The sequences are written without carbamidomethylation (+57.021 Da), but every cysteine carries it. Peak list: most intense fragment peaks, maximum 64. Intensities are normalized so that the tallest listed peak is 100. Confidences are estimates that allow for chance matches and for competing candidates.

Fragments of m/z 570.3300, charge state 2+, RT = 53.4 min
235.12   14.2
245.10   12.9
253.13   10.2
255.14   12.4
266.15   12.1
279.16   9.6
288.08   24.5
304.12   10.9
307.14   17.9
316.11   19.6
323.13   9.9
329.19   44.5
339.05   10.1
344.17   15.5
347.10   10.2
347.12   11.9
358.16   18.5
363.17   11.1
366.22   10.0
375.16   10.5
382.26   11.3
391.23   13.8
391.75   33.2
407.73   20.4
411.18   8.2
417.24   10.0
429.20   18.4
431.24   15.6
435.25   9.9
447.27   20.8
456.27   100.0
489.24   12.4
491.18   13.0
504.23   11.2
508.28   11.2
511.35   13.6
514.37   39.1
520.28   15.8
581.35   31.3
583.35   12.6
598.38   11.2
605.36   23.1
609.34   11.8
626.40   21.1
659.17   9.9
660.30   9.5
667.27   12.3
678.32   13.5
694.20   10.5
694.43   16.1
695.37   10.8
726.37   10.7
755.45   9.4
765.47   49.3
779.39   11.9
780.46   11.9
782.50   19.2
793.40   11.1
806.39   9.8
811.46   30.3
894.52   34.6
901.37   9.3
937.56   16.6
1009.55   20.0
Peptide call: LDEALLRPGR - 99%
PTMs: none; Monoisotopic mass: 1138.6459 Da; Mass error: -0.4 ppm; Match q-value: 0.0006; Neutral mass: 1138.645 Da; Specificity: one end was not made by the enzyme
Identified fragments: {"456.27": "y8++", "765.47": "y7-NH3", "329.19": "y3", "894.52": "y8-NH3", "391.75": "y7++", "581.35": "y5-NH3", "811.46": "b7", "447.27": "y8-H2O++", "316.11": "internal DEA", "782.50": "y7", "358.16": "b3", "429.20": "b4", "694.43": "y6-NH3", "598.38": "y5", "411.18": "b4-H2O"}

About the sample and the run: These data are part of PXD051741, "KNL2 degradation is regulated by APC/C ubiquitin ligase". organism=Arabidopsis thaliana. The enzyme used for digestion was trypsin. Which instrument? maXis.